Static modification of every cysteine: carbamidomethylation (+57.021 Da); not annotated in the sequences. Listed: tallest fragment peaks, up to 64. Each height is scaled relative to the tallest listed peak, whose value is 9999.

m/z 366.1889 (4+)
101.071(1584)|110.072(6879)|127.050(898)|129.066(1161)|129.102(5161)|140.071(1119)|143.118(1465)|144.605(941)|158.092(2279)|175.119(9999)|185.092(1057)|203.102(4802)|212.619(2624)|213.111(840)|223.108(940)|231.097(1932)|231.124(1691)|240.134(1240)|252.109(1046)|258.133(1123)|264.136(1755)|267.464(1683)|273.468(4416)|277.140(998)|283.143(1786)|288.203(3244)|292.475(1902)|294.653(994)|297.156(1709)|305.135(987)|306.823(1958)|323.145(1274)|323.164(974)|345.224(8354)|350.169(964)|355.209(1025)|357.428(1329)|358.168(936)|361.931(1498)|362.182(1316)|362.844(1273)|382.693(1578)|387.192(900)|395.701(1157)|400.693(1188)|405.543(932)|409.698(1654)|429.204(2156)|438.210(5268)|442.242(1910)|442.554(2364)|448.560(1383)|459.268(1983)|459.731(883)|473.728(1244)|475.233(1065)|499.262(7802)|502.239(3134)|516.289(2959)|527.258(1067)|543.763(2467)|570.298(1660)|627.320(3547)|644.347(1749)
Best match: TEKHNAHGAGNGLR
Probability: 99%
Monoisotopic mass: 1460.7233 Da; Error: +2.2 ppm; Protein match: Protein phosphatase 1B (PPM1B, O75688); Location: 10-23; Precursor neutral mass: 1460.726 Da
Peak annotations: [(175.12, "y1 +R"), (288.20, "y2 +L"), (144.61, "y2++"), (345.22, "y3 +G"), (459.27, "y4 +N"), (516.29, "y5 +G"), (644.35, "y7 +GA"), (231.10, "b2 +TE"), (409.70, "b7++"), (273.47, "b7+++"), (438.21, "b8++ +G"), (292.48, "b8+++"), (473.73, "b9++ +A"), (502.24, "b10++ +G"), (158.09, "y1-NH3"), (442.24, "y4-NH3"), (499.26, "y5-NH3"), (570.30, "y6-NH3"), (627.32, "y7-NH3"), (382.69, "y8-NH3++"), (475.23, "y10-NH3++"), (543.76, "y11-NH3++"), (400.69, "b7-H2O++"), (429.20, "b8-H2O++"), (203.10, "a2"), (361.93, "precursor-NH3++++"), (101.07, "int GA-CO"), (129.07, "int GA"), (252.11, "int HN"), (323.15, "int HNA"), (110.07, "imm(H)"), (362.18, "precursor-NH3++++ isotope")]

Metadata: The biological material was derived from Homo sapiens. Sample details: strain: A549; material: cells; treatment: TNF-alpha; extract: FLAG-TNF receptor complex pull-down, in-gel digestion; method: SILAC labelling; fraction: 6. The protease used was trypsin. Ion dissociation was performed by HCD.